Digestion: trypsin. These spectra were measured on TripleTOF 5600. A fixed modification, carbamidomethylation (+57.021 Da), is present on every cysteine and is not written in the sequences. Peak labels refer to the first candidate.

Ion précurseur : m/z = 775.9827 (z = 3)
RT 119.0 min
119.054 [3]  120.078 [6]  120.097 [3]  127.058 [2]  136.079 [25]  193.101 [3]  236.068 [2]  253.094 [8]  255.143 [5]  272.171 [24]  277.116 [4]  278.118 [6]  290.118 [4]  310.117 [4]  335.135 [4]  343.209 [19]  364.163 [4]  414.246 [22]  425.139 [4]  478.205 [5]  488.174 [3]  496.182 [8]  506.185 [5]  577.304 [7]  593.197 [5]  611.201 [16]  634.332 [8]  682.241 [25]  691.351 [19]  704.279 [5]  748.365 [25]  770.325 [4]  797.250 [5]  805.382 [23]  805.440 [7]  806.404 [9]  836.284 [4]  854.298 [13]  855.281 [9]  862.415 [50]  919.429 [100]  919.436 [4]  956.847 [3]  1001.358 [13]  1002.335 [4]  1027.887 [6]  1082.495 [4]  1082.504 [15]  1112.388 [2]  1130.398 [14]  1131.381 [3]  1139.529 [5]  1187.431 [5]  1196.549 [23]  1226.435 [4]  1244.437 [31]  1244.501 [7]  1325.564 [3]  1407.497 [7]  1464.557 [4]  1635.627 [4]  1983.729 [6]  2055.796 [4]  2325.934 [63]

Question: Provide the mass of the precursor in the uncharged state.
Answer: Neutral mass: 2324.926 Da; formula: (m/z − 1.00728) × 3.

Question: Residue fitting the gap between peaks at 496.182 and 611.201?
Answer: The difference is 115.019, which corresponds to aspartate (D), residue mass 115.027.

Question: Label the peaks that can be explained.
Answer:
272.17: y2 +PR
343.21: y3 +A
414.25: y4 +A
577.30: y5 +Y
634.33: y6 +G
691.35: y7 +G
748.37: y8 +G
805.38: y9 +G
862.42: y10 +G
919.44: y11 +G
1082.50: y12 +Y
1139.53: y13 +G
1196.55: y14 +G
1325.56: y15 +E
253.09: b2 +DH
310.12: b3 +G
425.14: b4 +D
496.18: b5 +A
611.20: b6 +D
682.24: b7 +A
854.30: b9 +N[Deamidated]G
1001.36: b10 +F
1130.40: b11 +E
1187.43: b12 +G
1244.44: b13 +G
1407.50: b14 +Y
1464.56: b15 +G
1635.63: b18 +GGG
956.85: b21 2+ +GGY
1983.73: b22 +A
1027.89: b23 2+ +A
255.14: y2-NH3
593.20: b6-H2O
836.28: b9-H2O
1112.39: b11-H2O
1226.44: b13-H2O
2325.93: p
277.12: int. FE
335.14: int. GGYG

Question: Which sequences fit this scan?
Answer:
* DHGDADAN[Deamidated]GFEGGYGGGGGGYAAPR: very likely, 95%

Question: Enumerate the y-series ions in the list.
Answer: y2, y3, y4, y5, y6, y7, y8, y9, y10, y11, y12, y13, y14 and y15.